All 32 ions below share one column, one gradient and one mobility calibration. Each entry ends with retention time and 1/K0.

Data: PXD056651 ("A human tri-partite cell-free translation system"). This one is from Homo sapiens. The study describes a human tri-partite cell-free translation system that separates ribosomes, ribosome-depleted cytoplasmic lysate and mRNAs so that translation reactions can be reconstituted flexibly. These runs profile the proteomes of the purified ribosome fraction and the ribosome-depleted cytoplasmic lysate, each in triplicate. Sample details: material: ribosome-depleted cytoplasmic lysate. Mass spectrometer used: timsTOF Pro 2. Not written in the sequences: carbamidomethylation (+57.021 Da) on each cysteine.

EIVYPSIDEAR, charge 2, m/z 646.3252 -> 1/K0 0.951, RT 58.7 min
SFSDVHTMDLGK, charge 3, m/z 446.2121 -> 1/K0 0.813, RT 45.6 min
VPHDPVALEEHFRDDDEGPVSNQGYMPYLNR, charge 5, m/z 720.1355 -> 1/K0 0.973, RT 74.2 min
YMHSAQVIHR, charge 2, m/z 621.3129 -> 1/K0 0.927, RT 15.7 min
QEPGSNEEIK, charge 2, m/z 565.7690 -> 1/K0 0.875, RT 14.7 min
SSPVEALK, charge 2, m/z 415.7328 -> 1/K0 0.783, RT 29.8 min
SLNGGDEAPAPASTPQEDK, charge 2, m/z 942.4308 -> 1/K0 1.060, RT 30.6 min
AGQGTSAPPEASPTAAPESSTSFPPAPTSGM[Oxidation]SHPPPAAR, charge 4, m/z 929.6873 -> 1/K0 1.116, RT 55.9 min
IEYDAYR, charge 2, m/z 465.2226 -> 1/K0 0.813, RT 30.5 min
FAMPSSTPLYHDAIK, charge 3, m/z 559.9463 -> 1/K0 0.806, RT 66.5 min
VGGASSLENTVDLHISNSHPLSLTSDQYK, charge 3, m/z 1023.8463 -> 1/K0 1.095, RT 74.4 min
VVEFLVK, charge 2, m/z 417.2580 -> 1/K0 0.755, RT 60.3 min
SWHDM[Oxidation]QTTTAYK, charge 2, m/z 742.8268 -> 1/K0 0.971, RT 20.0 min
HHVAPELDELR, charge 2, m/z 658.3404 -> 1/K0 0.944, RT 35.3 min
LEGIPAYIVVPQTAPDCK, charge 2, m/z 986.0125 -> 1/K0 1.153, RT 89.8 min
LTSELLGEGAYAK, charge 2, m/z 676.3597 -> 1/K0 0.965, RT 57.5 min
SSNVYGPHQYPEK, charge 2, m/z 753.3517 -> 1/K0 0.991, RT 20.4 min
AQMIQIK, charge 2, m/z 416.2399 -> 1/K0 0.764, RT 37.6 min
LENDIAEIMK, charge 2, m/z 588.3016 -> 1/K0 0.933, RT 66.1 min
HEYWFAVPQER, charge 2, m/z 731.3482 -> 1/K0 0.998, RT 62.7 min
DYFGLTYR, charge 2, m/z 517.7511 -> 1/K0 0.854, RT 68.0 min
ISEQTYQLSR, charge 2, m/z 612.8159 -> 1/K0 0.910, RT 34.2 min
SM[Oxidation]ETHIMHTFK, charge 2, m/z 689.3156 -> 1/K0 1.024, RT 22.5 min
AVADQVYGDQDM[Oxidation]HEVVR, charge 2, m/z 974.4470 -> 1/K0 1.151, RT 36.8 min
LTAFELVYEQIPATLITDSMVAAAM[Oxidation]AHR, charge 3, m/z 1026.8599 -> 1/K0 1.192, RT 105.3 min
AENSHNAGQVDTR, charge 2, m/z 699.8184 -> 1/K0 0.959, RT 8.8 min
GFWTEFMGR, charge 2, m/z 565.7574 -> 1/K0 0.861, RT 86.7 min
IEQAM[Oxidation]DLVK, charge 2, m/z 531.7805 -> 1/K0 0.877, RT 33.6 min
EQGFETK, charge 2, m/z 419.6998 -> 1/K0 0.767, RT 13.2 min
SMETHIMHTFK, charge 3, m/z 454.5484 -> 1/K0 0.750, RT 35.0 min
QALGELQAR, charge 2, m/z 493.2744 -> 1/K0 0.846, RT 32.6 min
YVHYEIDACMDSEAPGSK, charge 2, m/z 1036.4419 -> 1/K0 1.165, RT 51.2 min